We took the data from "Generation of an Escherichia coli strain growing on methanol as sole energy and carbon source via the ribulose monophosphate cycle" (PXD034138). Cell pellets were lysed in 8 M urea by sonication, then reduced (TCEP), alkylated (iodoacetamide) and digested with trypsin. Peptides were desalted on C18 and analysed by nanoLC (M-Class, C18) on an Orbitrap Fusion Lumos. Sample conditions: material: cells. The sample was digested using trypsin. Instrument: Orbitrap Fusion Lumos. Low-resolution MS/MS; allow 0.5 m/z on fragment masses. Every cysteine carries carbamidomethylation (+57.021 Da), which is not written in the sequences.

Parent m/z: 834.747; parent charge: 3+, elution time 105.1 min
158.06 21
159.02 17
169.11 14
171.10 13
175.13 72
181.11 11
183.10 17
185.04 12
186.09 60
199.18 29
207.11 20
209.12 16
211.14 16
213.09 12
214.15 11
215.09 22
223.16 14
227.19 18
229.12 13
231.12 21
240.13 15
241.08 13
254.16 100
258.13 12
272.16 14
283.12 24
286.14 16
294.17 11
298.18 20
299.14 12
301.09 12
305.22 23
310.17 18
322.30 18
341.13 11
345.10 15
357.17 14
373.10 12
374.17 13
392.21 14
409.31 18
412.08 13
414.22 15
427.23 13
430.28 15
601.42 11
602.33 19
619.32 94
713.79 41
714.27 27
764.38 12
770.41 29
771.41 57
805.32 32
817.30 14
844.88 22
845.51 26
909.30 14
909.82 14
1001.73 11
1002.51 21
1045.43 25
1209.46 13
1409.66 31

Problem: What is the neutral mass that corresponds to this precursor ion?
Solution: 2501.219 Da, which is the difference m/z − 1.00728 multiplied by 3.

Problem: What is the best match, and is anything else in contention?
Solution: GTLIDGKEFDNSYTRGEPLSFR (high)

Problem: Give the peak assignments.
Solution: b3-H2O at 254.16, y5 at 619.32, y1 at 175.13, y13^2+ or b14^2+ at 771.41, y12^2+ at 713.79, y7 at 805.32, y12-NH3 at 1409.66, y9-NH3 at 1045.43, y2-NH3 at 305.22, y14^2+ at 844.88, y1-NH3 at 158.06, y5-NH3 at 602.33, y5^2+ at 310.17, y3 at 409.31, y2 at 322.30, a4 at 357.17, y15^2+ at 909.30, b3 at 272.16, y3-NH3 at 392.21

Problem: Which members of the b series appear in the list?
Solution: b3.

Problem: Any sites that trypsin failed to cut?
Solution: 2 in total, after K7 and R15.

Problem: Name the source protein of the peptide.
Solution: FKBP-type peptidyl-prolyl cis-trans isomerase FkpA (fkpA, P65765), residues 173 to 194.